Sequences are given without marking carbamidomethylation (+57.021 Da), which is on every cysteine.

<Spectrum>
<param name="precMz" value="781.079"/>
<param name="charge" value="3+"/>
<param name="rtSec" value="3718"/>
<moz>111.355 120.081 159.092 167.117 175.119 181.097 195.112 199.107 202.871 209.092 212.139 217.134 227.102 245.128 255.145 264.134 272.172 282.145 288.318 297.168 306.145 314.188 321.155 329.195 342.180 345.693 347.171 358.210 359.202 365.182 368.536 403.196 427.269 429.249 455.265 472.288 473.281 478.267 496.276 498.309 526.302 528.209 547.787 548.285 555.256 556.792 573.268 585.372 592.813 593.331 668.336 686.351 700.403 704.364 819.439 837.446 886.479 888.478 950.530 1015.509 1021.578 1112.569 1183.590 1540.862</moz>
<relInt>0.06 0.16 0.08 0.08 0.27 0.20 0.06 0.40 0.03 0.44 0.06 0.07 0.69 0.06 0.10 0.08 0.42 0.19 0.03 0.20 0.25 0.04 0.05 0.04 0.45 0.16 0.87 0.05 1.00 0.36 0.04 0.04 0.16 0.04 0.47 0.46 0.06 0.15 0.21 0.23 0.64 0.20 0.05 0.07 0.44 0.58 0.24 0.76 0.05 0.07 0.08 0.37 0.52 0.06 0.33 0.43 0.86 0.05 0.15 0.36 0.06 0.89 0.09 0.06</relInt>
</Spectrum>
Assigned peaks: F immonium at 120.08 | W immonium at 159.09 | int. PP-CO at 167.12 | y1+ at 175.12 | a2+ at 181.10 | int. PP at 195.11 | int. PE-CO at 199.11 | b2+ at 209.09 | int. PF-CO at 217.13 | int. PE at 227.10 | int. PF at 245.13 | y2-NH3+ at 255.15 | int. PPS-H2O at 264.13 | y2+ at 272.17 | int. PPS at 282.15 | b3+ at 306.15 | y3-NH3+ at 342.18 | int. PFL at 358.21 | y3+ at 359.20 | b4+ at 403.20 | int. PFLA at 429.25 | y4-NH3+ at 455.27 | y4+ at 472.29 | int. PPSTL at 496.28 | int. PPFLA at 526.30 | int. PEWD at 528.21 | y9-H2O++ at 547.79 | y9-NH3++ at 548.29 | y9++ at 556.79 | b6-H2O+ at 573.27 | y5+ at 585.37 | int. PPPSTL at 593.33 | b7-H2O+ at 686.35 | y6+ at 700.40 | b7+ at 704.36 | y14++ at 819.44 | y7+ at 886.48 | y8+ at 1015.51 | y9+ at 1112.57
Best hit: [-17.0265]-QPPPSTLPPFLAPEWDLLSPR, 0.99
PTMs: cyclisation to pyroglutamate on the N-terminus | Elemental formula: C112H165N25O30 | Organism: Homo sapiens | Precursor neutral mass: 2340.215 Da | Residues the ladder does not order: Q1-P2, S5-L7, P8-A12

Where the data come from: organism=Homo sapiens. Peptide fragmentation: HCD.